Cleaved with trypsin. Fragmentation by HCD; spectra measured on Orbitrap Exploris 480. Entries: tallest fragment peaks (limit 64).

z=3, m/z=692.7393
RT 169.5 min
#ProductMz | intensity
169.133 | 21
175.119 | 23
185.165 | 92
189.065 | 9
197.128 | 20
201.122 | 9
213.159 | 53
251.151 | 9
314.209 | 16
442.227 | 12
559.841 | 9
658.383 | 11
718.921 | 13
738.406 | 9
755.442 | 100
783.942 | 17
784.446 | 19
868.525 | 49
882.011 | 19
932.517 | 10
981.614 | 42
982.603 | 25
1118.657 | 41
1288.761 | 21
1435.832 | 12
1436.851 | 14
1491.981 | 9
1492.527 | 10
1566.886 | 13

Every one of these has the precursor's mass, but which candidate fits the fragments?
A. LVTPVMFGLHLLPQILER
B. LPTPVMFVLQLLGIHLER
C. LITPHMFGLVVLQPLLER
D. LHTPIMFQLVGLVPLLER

A, peptide LVTPVMFGLHLLPQILER. Count the b and y ions that match: 15 for A, 1 for B, 3 for C and 2 for D.

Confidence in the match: very high
Matched peaks: int. PV-CO 169.133, y1+ 175.119, a2+ 185.165, int. PV 197.128, int. VT 201.122, b2+ 213.159, int. LH 251.151, b3+ 314.209, y9++ 559.841, y5+ 658.383, y6-NH3+ 738.406, y6+ 755.442, y13++ 783.942, y13++ 13C 784.446, y7+ 868.525, y15++ 882.011, y16++ 932.517, y8+ 981.614, y9+ 1118.657, y11+ 1288.761, y12+ 1435.832, y13+ 1566.886